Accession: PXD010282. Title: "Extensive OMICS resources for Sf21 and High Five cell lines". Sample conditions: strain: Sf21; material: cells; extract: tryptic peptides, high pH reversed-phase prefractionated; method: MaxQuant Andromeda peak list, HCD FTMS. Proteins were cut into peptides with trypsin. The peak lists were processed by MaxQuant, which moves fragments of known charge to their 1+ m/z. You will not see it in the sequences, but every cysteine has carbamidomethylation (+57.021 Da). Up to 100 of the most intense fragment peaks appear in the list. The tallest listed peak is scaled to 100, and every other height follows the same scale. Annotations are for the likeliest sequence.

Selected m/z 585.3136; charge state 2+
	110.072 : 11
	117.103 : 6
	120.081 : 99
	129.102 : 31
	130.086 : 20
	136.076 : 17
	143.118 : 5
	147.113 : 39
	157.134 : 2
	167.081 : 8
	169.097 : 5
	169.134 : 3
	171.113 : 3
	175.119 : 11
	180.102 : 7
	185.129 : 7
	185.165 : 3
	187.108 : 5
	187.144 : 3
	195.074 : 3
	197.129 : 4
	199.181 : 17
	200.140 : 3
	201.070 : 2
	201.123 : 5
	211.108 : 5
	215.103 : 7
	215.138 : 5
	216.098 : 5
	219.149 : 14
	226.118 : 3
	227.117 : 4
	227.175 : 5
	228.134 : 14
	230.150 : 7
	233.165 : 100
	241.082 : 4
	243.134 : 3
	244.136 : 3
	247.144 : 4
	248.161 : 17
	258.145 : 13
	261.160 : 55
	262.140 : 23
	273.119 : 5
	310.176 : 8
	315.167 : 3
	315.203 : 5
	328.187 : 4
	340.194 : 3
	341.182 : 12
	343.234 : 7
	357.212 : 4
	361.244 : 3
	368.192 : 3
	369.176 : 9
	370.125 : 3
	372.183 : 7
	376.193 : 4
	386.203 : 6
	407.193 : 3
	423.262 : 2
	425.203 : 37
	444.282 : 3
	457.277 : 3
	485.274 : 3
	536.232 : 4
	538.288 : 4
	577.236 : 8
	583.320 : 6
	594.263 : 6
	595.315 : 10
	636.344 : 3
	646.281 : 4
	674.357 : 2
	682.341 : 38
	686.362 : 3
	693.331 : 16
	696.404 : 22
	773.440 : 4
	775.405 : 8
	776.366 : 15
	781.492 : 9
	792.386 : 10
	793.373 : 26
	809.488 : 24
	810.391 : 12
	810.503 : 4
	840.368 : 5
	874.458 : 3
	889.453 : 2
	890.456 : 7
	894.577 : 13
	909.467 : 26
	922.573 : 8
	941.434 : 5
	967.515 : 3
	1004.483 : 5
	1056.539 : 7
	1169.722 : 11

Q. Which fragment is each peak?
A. y1 147.113 | y2 262.140 | y3 425.203 | y4 538.288 | y6 682.341 | y8 909.467 | y9 1056.539 | b2 261.160 | y1-H2O 129.102 | y1-NH3 130.086 | y3-H2O 407.193 | y7-H2O 792.386 | y7-NH3 793.373 | a2 233.165 | internal GI-CO 143.118 | internal GI 171.113 | internal VQ-CO 200.140 | internal QS 216.098 | internal FV-CO 219.149 | internal VQ 228.134 | internal FV 247.144 | internal SGI 258.145 | internal QSG 273.119 | internal VQS 315.167 | internal QSGI 386.203 | immonium F 120.081 | immonium Y 136.076

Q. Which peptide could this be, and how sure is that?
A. LFVQSGIYDK
Estimated probability: 99%

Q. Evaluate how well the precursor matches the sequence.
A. Compared with the calculated m/z (585.3137), the error amounts to -0.2 ppm.

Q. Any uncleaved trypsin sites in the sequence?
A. Zero.

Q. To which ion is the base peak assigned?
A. It is a2 at m/z 233.165: the first 2 residues (LF), charge 1+, minus CO.